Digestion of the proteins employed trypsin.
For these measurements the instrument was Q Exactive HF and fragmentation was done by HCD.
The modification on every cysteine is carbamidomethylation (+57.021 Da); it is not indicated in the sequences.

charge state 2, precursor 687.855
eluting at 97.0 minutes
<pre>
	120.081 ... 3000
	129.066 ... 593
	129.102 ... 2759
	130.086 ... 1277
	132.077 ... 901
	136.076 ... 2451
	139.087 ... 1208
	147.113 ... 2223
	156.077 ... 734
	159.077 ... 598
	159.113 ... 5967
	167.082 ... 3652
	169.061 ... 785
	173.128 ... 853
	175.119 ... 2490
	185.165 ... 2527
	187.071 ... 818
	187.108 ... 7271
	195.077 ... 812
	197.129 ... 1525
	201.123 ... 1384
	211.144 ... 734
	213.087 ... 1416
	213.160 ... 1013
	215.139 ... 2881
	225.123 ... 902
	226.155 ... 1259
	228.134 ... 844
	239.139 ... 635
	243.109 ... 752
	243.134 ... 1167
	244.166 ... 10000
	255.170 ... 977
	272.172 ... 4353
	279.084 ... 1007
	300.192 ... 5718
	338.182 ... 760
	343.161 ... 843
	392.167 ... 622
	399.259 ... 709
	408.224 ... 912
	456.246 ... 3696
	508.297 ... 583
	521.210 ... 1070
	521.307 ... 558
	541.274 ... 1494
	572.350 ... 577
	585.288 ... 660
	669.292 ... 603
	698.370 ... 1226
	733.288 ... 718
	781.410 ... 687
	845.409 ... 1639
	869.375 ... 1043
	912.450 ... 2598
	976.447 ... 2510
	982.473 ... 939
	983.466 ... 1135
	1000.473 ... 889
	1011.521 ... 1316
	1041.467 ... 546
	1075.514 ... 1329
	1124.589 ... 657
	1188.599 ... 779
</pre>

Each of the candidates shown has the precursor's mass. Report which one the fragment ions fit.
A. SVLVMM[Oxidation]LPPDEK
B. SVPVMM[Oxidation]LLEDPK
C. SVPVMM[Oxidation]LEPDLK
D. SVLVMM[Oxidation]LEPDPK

D.

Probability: 98%
Labelled peaks: 129.102 is y1-H2O | 130.086 is y1-NH3 | 147.113 is y1 | 159.113 is a2 | 185.165 is internal-VL-CO | 187.108 is b2 | 213.087 is internal-PD | 213.160 is internal-VL | 215.139 is internal-LE-CO | 225.123 is internal-LE-H2O | 226.155 is y2-H2O | 243.134 is internal-LE | 244.166 is y2 | 279.084 is internal-MM[Oxidation] | 300.192 is b3 | 392.167 is internal-MM[Oxidation]L | 399.259 is b4 | 456.246 is y4 | 521.210 is internal-MM[Oxidation]LE | 585.288 is y5 | 698.370 is y6 | 781.410 is y7-CH4SO | 845.409 is y7 | 912.450 is y8-CH4SO | 976.447 is y8 | 1011.521 is y9-CH4SO | 1075.514 is y9 | 1188.599 is y10